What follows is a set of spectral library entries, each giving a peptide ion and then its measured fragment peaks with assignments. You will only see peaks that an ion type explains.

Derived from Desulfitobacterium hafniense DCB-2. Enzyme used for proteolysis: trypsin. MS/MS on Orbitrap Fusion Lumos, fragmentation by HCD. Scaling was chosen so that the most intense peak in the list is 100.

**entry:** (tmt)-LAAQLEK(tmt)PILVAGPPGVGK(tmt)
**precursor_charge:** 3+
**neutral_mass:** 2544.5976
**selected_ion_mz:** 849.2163
| M/Z | Rel. Int. | annotation |
| :--- | :--- | :--- |
| 155.08 | 9 | GP internal |
| 183.15 | 5 | PI-CO internal |
| 211.15 | 8 | PI internal |
| 230.17 | 100 | tag ion |
| 252.14 | 7 | GPP internal |
| 315.26 | 16 | a1 |
| 324.23 | 6 | PIL internal |
| 343.26 | 31 | b1 |
| 376.28 | 11 | y1 |
| 386.30 | 8 | a2 |
| 392.25 | 9 | y6++ |
| 408.23 | 6 | PPGVG internal |
| 414.29 | 28 | b2 |
| 433.30 | 44 | y2 |
| 485.33 | 20 | b3 |
| 532.37 | 11 | y3 |
| 589.39 | 15 | y4 |
| 606.90 | 50 | b7++ |
| 613.39 | 34 | b4 |
| 655.42 | 11 | b8++ |
| 686.45 | 49 | y5 |
| 711.96 | 51 | b9++ |
| 726.48 | 15 | b5 |
| 768.51 | 44 | b10++ |
| 783.50 | 65 | y6 |
| 818.04 | 22 | b11++ |
| 840.52 | 64 | y7 |
| 846.06 | 5 | y13++ |
| 853.56 | 7 | b12++ |
| 854.06 | 11 | b12++ isotope |
| 855.52 | 29 | b6 |
| 882.07 | 13 | b13++ |
| 882.57 | 19 | b13++ isotope |
| 911.56 | 43 | y8 |
| 1010.63 | 25 | y9 |
| 1057.66 | 9 | y17-H2O++ |
| 1123.71 | 12 | y10 |
| 1184.79 | 8 | a7 |
| 1212.78 | 13 | b7 |
| 1236.80 | 6 | y11 |
| 1333.85 | 20 | y12 |
| 1422.92 | 5 | b9 |
| 1536.00 | 6 | b10 |
Match probability: 99%

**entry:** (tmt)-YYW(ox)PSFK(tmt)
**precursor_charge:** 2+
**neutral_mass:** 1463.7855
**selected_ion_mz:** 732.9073
| M/Z | Rel. Int. | annotation |
| :--- | :--- | :--- |
| 120.08 | 3 | Imm-F |
| 136.08 | 5 | Imm-Y |
| 230.17 | 100 | tag ion |
| 365.24 | 18 | a1 |
| 376.28 | 26 | y1 |
| 393.24 | 40 | b1 |
| 523.35 | 10 | y2 |
| 528.31 | 14 | a2 |
| 556.30 | 36 | b2 |
| 610.38 | 6 | y3 |
| 707.43 | 51 | y4 |
| 730.38 | 9 | a3 |
| 758.38 | 19 | b3 |
| 891.50 | 2 | y5-H2O |
| 909.51 | 9 | y5 |
| 942.46 | 2 | b5 |
| 1072.57 | 5 | y6 |
Match probability: 90%

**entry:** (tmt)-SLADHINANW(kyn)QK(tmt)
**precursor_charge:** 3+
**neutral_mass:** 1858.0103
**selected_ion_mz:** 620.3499
| M/Z | Rel. Int. | annotation |
| :--- | :--- | :--- |
| 101.07 | 11 | Imm-Q |
| 110.07 | 49 | Imm-H |
| 158.09 | 3 | NA-CO internal |
| 186.09 | 5 | NA internal |
| 230.17 | 26 | tag ion |
| 317.21 | 13 | b1 |
| 376.28 | 18 | y1 |
| 377.21 | 34 | b5++ |
| 430.29 | 5 | b2 |
| 433.75 | 4 | b6++ |
| 487.31 | 6 | y2-NH3 |
| 490.78 | 10 | b7++ |
| 501.33 | 7 | b3 |
| 504.34 | 18 | y2 |
| 616.36 | 100 | b4 |
| 677.39 | 6 | y3-NH3 |
| 694.42 | 9 | y3 |
| 725.42 | 6 | a5 |
| 753.42 | 22 | b5 |
| 808.46 | 11 | y4 |
| 879.50 | 9 | y5 |
| 976.51 | 5 | y6-NH3 |
| 993.54 | 12 | y6 |
Match probability: 90%

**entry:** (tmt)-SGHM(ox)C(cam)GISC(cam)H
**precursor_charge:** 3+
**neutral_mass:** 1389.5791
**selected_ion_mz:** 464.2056
| M/Z | Rel. Int. | annotation |
| :--- | :--- | :--- |
| 110.07 | 100 | Imm-H |
| 133.04 | 10 | Imm-C(cam) |
| 143.12 | 3 | GI-CO internal |
| 156.08 | 72 | y1 |
| 171.11 | 3 | GI internal |
| 218.06 | 6 | C(cam)G internal |
| 230.17 | 8 | tag ion |
| 256.15 | 29 | b3++ |
| 289.21 | 3 | a1 |
| 298.10 | 8 | y2-H2O |
| 316.11 | 12 | y2 |
| 317.21 | 8 | b1 |
| 329.67 | 7 | b4++ |
| 331.15 | 5 | C(cam)GI internal |
| 346.23 | 8 | a2 |
| 365.10 | 3 | M(ox)C(cam)G internal |
| 374.23 | 47 | b2 |
| 403.14 | 17 | y3 |
| 409.68 | 4 | b5++ |
| 438.19 | 5 | b6++ |
| 483.29 | 24 | a3 |
| 511.29 | 34 | b3 |
| 516.23 | 3 | y4 |
| 573.25 | 8 | y5 |
| 594.33 | 6 | b4-CH4SO |
| 733.28 | 5 | y6 |
| 811.38 | 4 | b6-CH4SO |
Match probability: 99%